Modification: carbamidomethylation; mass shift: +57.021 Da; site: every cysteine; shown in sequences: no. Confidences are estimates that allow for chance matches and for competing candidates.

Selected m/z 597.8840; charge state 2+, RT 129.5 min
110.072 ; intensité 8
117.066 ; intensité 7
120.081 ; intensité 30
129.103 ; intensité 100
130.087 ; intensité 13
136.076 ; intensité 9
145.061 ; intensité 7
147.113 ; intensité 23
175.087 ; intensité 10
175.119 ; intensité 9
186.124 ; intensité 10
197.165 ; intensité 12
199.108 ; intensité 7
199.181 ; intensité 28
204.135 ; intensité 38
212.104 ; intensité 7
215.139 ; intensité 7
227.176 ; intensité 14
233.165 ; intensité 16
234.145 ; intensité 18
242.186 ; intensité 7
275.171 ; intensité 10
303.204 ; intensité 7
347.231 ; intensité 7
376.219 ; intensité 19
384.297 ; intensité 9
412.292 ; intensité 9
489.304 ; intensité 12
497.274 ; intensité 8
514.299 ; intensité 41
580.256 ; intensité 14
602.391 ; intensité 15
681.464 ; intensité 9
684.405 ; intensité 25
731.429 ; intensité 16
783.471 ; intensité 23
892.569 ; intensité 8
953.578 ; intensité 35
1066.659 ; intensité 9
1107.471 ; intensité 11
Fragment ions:
  129.103 y1-H2O
  130.087 y1-NH3
  147.113 y1
  186.124 y2-H2O
  204.135 y2
  242.186 b2
  303.204 y3
  384.297 a4
  412.292 b4
  497.274 y5-NH3
  514.299 y5
  681.464 b7
  684.405 y7
  783.471 y8
  892.569 b9
  953.578 y10
  1066.659 y11
Possible peptides:
- KIGIVGLPNVGK, probability 0.99
Mods: none; Elemental formula: C55H99N15O14; Calculated monoisotopic mass: 1193.7496 Da; Precursor mass error: +3.2 ppm; Explained intensity: 56%; Bond coverage: 8 of 11; From protein: Obg-like ATPase 1 (OLA1, Q9NTK5); Neutral mass: 1193.753 Da; Residues whose order the peaks leave open: G3-I4, G6-L7, P8-N9

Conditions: Biological source: Homo sapiens. Recorded for this sample: strain: HEK293T; material: cells; method: Q Exactive, data-dependent MS/MS. Ion dissociation was performed by HCD.